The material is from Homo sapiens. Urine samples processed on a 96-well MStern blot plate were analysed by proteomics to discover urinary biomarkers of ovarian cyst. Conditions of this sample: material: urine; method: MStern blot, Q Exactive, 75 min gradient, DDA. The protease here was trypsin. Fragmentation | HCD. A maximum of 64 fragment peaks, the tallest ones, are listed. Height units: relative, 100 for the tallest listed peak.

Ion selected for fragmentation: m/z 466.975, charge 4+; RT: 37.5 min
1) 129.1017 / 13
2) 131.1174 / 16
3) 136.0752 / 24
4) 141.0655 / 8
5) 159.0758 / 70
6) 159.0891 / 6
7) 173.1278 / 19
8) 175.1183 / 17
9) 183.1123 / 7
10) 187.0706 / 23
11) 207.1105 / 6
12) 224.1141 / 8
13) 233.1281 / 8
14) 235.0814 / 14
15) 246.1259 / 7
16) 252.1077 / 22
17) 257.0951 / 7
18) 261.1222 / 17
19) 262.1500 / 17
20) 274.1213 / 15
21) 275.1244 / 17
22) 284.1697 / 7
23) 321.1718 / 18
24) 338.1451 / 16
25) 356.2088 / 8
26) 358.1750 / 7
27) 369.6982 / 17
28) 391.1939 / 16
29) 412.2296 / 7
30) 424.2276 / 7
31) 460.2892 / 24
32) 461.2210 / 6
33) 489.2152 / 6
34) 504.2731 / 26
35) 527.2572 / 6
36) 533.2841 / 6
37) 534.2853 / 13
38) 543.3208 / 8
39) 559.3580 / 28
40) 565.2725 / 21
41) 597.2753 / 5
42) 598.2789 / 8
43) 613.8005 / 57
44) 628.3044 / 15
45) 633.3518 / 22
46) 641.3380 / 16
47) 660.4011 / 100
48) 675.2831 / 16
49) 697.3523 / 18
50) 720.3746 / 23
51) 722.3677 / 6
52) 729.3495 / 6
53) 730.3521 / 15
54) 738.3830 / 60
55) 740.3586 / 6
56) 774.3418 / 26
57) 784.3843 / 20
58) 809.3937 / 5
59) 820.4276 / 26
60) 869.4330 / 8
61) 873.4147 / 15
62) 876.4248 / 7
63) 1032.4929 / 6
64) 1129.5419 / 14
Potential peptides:
- DASLNHPPYMPHLESR picked at isotope +1 (confidence 85%)
Monoisotopic mass: 1862.8734 Da
Matched intensity: 47%
Species: Homo sapiens
Neutral mass: 1863.871 Da (M+1 peak)
Residues whose order the peaks leave open: D1-A2, S3-H6
Annotated peaks: 136.0752 Imm-Y, 159.0758 a(2), 175.1183 y(1), 187.0706 b(2), 224.1141 int. NH-28, 233.1281 int. PY-28, 252.1077 int. NH, 261.1222 int. PY, 262.1500 y(2), 321.1718 y(5)^2+, 358.1750 int. PPY, 369.6982 y(6)^2+, 391.1939 y(3), 489.2152 int. PPYM, 504.2731 y(4), 565.2725 y(9)^2+, 613.8005 y(10)^2+, 641.3380 y(5), 720.3746 y(6)-18, 730.3521 y(12)-18^2+, 738.3830 y(6), 869.4330 y(7), 1032.4929 y(8), 1129.5419 y(9)